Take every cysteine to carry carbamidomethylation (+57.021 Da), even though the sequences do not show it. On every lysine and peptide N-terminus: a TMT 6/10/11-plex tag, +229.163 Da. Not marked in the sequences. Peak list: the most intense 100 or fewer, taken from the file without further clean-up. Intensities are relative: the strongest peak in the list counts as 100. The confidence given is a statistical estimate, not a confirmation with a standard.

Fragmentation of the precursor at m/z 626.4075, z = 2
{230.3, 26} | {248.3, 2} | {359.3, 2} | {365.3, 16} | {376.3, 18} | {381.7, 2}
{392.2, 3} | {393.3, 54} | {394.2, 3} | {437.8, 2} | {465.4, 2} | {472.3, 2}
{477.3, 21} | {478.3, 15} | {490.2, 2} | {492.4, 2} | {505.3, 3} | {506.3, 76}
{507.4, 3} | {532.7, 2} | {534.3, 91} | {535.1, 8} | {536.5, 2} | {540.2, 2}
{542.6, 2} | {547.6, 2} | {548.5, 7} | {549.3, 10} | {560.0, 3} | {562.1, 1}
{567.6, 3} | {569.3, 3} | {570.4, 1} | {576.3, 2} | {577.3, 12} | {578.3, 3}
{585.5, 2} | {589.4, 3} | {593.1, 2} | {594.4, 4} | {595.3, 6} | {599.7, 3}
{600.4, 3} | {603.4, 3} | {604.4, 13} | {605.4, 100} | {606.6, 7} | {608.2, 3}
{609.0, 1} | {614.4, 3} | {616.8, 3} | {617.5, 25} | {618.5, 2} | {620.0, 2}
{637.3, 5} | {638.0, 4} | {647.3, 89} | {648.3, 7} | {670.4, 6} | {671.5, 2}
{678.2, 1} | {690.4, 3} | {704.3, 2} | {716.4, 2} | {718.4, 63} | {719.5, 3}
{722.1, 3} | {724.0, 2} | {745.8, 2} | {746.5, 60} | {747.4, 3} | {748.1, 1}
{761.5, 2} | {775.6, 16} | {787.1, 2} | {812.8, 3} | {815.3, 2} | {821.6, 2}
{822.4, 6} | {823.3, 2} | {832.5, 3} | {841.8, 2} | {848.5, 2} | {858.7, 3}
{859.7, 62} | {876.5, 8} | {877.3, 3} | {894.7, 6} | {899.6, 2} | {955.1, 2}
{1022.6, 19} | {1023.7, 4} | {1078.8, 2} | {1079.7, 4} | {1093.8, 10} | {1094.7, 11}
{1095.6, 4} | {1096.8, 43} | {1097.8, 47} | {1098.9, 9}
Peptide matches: {"YLVLGTK": 0.99}
Bonds covered: 6 of 6 | Protein: U3 small nucleolar RNA-associated protein 12 (PAPYR_6107, A0ABQ8UIC0) | Position in protein: 689-695 | Neutral mass: 1250.800 Da
Interpreted peaks:
b(3): 605.4
y(3): 534.3
y(4): 647.3
b(2): 506.3
b(4): 718.4
y(6): 859.7
y(5): 746.5
b(1): 393.3
p-H2O++: 617.5
y(2): 477.3
y(1): 376.3
b(5): 775.6
a(1): 365.3
a(3): 577.3
b(6): 876.5
y(3) iso1: 535.1
b(3) iso1: 606.6
y(4) iso1: 648.3
b(4) iso1: 719.5
b(1) iso1: 394.2
b(2) iso1: 507.4

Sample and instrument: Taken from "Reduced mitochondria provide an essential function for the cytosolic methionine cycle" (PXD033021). Source organism: Paratrimastix pyriformis. Digestion protease: trypsin. Fragmentation: CID; instrument: Orbitrap Fusion. Expect fragment mass errors of up to 0.5 m/z.